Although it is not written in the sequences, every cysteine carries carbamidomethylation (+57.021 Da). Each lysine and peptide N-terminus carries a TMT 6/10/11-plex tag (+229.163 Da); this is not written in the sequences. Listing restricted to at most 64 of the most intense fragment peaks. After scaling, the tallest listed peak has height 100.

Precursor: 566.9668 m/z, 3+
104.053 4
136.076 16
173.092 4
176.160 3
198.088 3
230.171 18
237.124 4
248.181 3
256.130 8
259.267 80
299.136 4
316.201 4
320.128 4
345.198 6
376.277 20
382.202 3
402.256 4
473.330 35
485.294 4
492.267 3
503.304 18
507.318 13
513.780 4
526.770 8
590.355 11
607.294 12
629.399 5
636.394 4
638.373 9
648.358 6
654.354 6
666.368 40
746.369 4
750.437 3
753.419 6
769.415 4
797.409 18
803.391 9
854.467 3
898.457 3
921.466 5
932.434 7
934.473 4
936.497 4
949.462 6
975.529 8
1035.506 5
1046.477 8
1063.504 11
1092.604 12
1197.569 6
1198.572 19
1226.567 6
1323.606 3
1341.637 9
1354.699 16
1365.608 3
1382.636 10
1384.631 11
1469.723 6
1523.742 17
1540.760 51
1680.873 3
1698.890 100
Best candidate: DFDRGENYPK (confidence 99%)
Molecular formula: C70[13C]8H117N17[15N]2O23
Theoretical neutral mass: 1697.8779 Da
Explained intensity: 44%
Cleavages seen: 8 of 9
Protein match: 2,3-bisphosphoglycerate-independent phosphoglycerate mutase (gpmI, P39773)
Protein's organism: Bacillus subtilis
Residues the ladder does not order: G5-E6
Identified fragments:
136.076,Y immonium
230.171,cleaved tag
345.198,b_1
376.277,y_1
382.202,b_4++
473.330,y_2
492.267,b_2
607.294,b_3
636.394,y_3
746.369,b_4-NH3
750.437,y_4
803.391,b_5-NH3
921.466,a_6
932.434,b_6-NH3
936.497,y_6
949.462,b_6
1035.506,a_7
1046.477,b_7-NH3
1063.504,b_7
1092.604,y_7
1198.572,a_8
1226.567,b_8
1354.699,y_9
1698.890,precursor

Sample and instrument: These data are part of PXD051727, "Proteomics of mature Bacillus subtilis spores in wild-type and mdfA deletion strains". Derived from Bacillus subtilis PY79. Experimental condition: strain: PY79; material: mature spores; extract: high pH reversed-phase peptide fraction; fraction: 2. Digest: trypsin. Spectra were acquired on Orbitrap Fusion.